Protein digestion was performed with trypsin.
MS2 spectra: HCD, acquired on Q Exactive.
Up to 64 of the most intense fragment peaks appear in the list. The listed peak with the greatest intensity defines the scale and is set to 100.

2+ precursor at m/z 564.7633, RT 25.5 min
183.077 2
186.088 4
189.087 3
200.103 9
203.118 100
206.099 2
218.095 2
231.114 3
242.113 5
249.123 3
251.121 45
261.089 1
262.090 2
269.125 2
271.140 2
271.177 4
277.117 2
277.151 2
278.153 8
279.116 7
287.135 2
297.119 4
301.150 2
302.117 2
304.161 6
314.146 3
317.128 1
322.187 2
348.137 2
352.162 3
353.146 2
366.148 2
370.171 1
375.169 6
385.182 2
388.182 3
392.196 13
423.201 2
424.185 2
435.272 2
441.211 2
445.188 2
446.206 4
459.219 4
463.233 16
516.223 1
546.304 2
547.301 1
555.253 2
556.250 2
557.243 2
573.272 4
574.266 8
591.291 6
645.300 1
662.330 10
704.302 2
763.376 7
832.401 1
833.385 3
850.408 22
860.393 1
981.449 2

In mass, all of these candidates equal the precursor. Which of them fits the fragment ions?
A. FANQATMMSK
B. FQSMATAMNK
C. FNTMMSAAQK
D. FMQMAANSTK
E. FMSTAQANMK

Result: E, FMSTAQANMK. For the b and y ions, the match counts are 1 for A, 3 for B, 1 for C, 3 for D and 10 for E.

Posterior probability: 0.99
Explained peaks: 186.088: int. AN; 189.087: int. ST; 200.103: int. AQ; 251.121: a2; 271.140: int. AQA; 278.153: y2; 279.116: b2; 301.150: int. TAQ; 314.146: int. QAN; 317.128: int. ANM; 348.137: b3-H2O; 366.148: b3; 375.169: y3-NH3; 385.182: int. AQAN; 388.182: int. STAQ; 392.196: y3; 445.188: int. QANM; 446.206: y4-NH3; 463.233: y4; 556.250: prec-NH3²⁺; 574.266: y5-NH3; 591.291: y5; 645.300: y6-NH3; 662.330: y6; 763.376: y7; 832.401: y8-H2O; 833.385: y8-NH3; 850.408: y8; 981.449: y9